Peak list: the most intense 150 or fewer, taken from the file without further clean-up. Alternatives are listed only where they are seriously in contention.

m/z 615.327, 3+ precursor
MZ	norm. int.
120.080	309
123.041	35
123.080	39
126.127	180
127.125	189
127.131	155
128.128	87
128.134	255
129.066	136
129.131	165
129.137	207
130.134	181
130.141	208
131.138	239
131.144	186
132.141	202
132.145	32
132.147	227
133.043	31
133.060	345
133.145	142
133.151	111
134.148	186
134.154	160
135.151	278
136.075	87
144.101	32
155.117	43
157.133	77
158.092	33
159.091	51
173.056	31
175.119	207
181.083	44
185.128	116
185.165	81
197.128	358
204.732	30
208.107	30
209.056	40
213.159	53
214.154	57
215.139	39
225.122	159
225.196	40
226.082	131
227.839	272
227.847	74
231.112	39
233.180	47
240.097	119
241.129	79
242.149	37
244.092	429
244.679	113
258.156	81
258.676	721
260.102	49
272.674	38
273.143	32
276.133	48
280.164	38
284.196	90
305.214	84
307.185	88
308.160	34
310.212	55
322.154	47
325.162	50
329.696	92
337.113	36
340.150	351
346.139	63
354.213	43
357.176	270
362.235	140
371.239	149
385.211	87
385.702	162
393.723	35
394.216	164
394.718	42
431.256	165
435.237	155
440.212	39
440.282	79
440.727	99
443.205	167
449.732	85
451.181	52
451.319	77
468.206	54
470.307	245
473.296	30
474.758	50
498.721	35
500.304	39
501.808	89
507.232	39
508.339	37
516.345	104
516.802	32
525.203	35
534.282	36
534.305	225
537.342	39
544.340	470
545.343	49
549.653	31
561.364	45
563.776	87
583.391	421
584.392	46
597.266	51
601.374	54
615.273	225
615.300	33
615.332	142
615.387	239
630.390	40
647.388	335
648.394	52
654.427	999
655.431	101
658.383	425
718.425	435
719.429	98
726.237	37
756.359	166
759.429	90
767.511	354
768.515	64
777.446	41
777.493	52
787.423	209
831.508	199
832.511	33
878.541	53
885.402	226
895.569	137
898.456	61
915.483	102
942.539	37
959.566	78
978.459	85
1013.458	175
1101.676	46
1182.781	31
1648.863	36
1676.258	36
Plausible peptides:
1) (+304.21)-GS(+79.97)LNEQIALVLM(+15.99)R: high
Calculated monoisotopic mass: 1842.9599 Da | Share of listed intensity explained: 53% | Backbone bonds with an ion: 10 of 12 | From protein: Acyl-CoA-binding domain-containing protein 5 (ACBD5, Q5T8D3) | Protein's organism: Homo sapiens | Measured neutral mass: 1842.959 Da
Fragment ions:
126.127	tag reporter
127.125	tag reporter
127.131	tag reporter
128.128	tag reporter
128.134	tag reporter
129.131	tag reporter
129.137	tag reporter
130.134	tag reporter
130.141	tag reporter
131.138	tag reporter
131.144	tag reporter
132.141	tag reporter
132.145	tag reporter
132.147	tag reporter
133.145	tag reporter
133.151	tag reporter
134.148	tag reporter
134.154	tag reporter
135.151	tag reporter
158.092	y1-NH3
175.119	y1
258.156	y2-CH4SO
284.196	internal ALV
305.214	intact tag
322.154	y2
357.176	internal LNE
362.235	b1
371.239	y3-CH4SO
431.256	b2-H3PO4
435.237	y3
470.307	y4-CH4SO
534.305	y4
544.340	b3-H3PO4
545.343	b3-H3PO4+i
583.391	y5-CH4SO
584.392	y5-CH4SO+i
647.388	y5
648.394	y5+i
654.427	y6-CH4SO
655.431	y6-CH4SO+i
718.425	y6
719.429	y6+i
756.359	b4
767.511	y7-CH4SO
768.515	y7-CH4SO+i
787.423	b5-H3PO4
831.508	y7
832.511	y7+i
885.402	b5
895.569	y8-CH4SO
915.483	b6-H3PO4
942.539	y8-NH3
959.566	y8
1013.458	b6

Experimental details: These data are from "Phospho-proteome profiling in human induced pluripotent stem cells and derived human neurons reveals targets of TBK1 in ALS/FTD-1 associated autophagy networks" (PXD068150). Sample: Homo sapiens. Cell pellets lysed in guanidine HCl, reduced, alkylated, LysC/trypsin digested, TMTpro 18-plex labelled and pooled; TiO2 phosphopeptide enrichment with flow-through kept; high-pH reversed-phase fractionation; Orbitrap LC-MS/MS with HCD MS2. Experimental condition: method: TMTpro 18-plex, Orbitrap HCD MS2. Peptides were generated by digestion with trypsin. Fragmentation type: HCD.